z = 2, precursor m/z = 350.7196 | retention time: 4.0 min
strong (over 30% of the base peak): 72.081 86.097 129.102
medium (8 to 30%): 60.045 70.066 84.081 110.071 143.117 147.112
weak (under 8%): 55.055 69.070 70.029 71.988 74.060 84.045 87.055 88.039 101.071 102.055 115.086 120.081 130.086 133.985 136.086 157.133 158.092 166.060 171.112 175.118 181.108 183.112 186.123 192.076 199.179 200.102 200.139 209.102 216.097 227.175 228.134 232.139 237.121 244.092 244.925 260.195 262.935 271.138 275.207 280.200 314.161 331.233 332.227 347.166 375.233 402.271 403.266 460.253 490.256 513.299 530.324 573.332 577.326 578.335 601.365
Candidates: {"VAQAALK": "confident"}
Modified residues: none
Theoretical neutral mass: 699.4279 Da
Cleavages seen: 6 of 6
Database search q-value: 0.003
Source protein: Putative Outer membrane efflux protein (NITMOv2_3577, A0A0K2GGL0)
Position in protein: 229-235
Species: Nitrospira moscoviensis
Measured neutral mass: 699.425 Da
Peak assignments: 147.112 (y1); 260.195 (y2); 331.233 (y3); 402.271 (y4); 530.324 (y5); 601.365 (y6); 171.112 (b2); 129.102 (y1-H2O); 130.086 (y1-NH3); 513.299 (y5-NH3); 143.117 (a2); 200.102 (AQ internal); 271.138 (AQA internal); 72.081 (immonium V); 84.045 (immonium Q-NH3); 84.081 (immonium K-NH3); 86.097 (immonium L/I); 101.071 (immonium Q)

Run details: Organism of origin: Nitrospira moscoviensis. Sample details: run type: fraction series; strain: M-1; genome: NZ_CP011801.1; material: cells; medium: NOB mineral salts medium with nitrite; setting: membrane bioreactor, steady state; extract: soluble protein fraction, high pH reversed-phase fractionated; fraction: high pH fraction 2. Cleaved with trypsin. Instrument of acquisition: Q Exactive.